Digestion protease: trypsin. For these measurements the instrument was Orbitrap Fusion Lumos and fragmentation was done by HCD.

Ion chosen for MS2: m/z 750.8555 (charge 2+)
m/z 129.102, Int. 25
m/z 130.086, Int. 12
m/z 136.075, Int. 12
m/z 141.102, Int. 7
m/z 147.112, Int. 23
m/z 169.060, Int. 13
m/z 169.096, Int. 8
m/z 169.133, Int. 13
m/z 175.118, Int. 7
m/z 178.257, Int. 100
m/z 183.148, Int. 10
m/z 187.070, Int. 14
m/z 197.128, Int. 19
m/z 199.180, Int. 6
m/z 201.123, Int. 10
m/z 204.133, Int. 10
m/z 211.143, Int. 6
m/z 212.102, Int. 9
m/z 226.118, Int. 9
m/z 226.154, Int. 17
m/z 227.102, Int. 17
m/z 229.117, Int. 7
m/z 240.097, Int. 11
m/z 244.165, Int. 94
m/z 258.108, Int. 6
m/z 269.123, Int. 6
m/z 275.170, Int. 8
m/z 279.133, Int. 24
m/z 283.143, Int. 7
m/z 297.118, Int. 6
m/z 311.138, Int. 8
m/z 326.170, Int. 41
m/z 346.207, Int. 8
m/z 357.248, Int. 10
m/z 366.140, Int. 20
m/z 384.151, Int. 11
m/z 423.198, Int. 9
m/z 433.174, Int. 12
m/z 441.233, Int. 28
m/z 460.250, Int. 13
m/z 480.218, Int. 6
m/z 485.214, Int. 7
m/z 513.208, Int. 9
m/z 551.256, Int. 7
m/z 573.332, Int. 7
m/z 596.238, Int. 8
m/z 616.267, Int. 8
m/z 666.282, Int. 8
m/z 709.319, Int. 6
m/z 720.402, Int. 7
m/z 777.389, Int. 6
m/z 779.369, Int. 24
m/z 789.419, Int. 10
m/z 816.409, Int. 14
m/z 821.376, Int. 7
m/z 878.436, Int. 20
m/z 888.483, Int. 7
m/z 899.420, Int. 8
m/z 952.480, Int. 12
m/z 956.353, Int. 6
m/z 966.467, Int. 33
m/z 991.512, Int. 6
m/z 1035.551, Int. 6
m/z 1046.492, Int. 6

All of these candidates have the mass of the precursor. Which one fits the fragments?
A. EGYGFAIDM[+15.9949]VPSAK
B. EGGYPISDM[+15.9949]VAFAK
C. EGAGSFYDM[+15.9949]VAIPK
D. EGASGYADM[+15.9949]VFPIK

EGAGSFYDM[+15.9949]VAIPK, option C. Count the b and y ions that match: 2 for A, 2 for B, 7 for C and 4 for D.

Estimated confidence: 0.99
Assignments:
147.112,y1
244.165,y2
357.248,y3
789.419,y7
952.480,y8
187.070,b2
258.108,b3
129.102,y1-18
130.086,y1-17
226.154,y2-18
888.483,y8-64
1035.551,y9-64
169.060,b2-18
240.097,b3-18
297.118,b4-18
384.151,b5-18
433.174,int DM[+15.9949]VA
136.075,Y immonium